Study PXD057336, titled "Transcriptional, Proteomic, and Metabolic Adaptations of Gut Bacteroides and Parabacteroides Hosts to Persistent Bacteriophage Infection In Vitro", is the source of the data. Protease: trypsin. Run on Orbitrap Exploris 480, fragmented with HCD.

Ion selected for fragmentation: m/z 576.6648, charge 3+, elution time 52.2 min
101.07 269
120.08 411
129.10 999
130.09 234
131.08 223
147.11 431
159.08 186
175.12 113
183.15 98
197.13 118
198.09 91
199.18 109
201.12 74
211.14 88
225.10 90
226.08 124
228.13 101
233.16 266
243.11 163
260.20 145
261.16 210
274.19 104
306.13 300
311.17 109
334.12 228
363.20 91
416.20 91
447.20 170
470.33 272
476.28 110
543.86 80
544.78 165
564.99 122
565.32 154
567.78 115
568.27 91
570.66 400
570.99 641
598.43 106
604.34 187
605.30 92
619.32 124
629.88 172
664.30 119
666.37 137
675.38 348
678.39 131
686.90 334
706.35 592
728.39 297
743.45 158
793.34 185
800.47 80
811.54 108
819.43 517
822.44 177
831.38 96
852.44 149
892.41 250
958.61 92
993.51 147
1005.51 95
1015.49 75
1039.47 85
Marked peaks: y(1) +K (147.11) | y(2) +L (260.20) | y(4) +PI (470.33) | y(5) +K (598.43) | y(7) +NV (811.54) | y(8) +F (958.61) | y(9)++ +K (543.86) | y(11)++ +GD (629.88) | y(12)++ +N (686.90) | y(13)++ +I (743.45) | y(14)++ +N (800.47) | b(2) +QN (243.11) | y(1)-H2O (129.10) | y(1)-NH3 (130.09) | y(12)-NH3++ (678.39) | b(2)-H2O (225.10) | b(2)-NH3 (226.08) | a(1) (101.07) | precursor-H2O+++ (570.66) | precursor-NH3+++ (570.99) | Imm-F (120.08)
Proposed sequence: QNINGDKFNVKPILK
Probability: 99%
Alternatives: none in contention
Modifications: none | Molecular formula: C78H130N22O22 | Calculated monoisotopic mass: 1726.9730 Da | Mass error: -0.3 ppm | Explained intensity: 43% | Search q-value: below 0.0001 | Neutral mass: 1726.973 Da | Order not shown by the fragments: G5-D6, N9-V10, P12-I13
Looks chimeric with: SAGNFAQLTSR, charge 2, m/z 576.29; its peaks: b(2) (159.08) | y(1) (175.12) | y(3) (363.20) | y(4) (476.28) | y(5) (604.34) | y(6) (675.38) | y(7) (822.44) | y(9) (993.51)